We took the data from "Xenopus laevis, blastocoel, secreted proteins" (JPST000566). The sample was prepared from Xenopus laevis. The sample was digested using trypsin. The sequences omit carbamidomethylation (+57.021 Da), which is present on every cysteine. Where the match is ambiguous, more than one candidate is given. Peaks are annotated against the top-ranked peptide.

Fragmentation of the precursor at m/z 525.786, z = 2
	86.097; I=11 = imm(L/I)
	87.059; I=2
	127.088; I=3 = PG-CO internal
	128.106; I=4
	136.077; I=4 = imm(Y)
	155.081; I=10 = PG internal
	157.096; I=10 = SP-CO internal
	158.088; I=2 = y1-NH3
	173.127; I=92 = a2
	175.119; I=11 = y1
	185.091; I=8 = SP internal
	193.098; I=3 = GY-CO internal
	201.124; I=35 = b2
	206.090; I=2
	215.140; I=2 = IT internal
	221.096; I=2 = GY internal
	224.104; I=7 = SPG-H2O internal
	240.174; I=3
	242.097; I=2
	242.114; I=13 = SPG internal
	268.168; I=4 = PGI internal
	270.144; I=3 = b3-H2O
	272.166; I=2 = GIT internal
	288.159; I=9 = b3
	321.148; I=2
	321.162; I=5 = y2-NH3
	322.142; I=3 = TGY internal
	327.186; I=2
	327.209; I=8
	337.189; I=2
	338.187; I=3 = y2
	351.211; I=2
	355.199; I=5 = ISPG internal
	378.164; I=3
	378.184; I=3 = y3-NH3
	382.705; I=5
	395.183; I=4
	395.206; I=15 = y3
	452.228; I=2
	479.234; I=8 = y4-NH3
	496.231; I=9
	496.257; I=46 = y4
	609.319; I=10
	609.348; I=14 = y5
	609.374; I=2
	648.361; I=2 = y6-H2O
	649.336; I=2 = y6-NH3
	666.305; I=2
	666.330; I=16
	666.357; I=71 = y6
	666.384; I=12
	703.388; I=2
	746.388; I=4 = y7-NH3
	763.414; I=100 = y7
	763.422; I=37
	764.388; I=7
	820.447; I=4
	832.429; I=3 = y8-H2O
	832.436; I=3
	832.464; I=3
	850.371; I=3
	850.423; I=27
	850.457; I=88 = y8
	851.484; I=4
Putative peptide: SISPGITGYR
Assignment confidence: near certain, 99%
Molecular formula: C46H75N13O15; Calculated mass: 1049.5506 Da; Share of listed intensity explained: 77%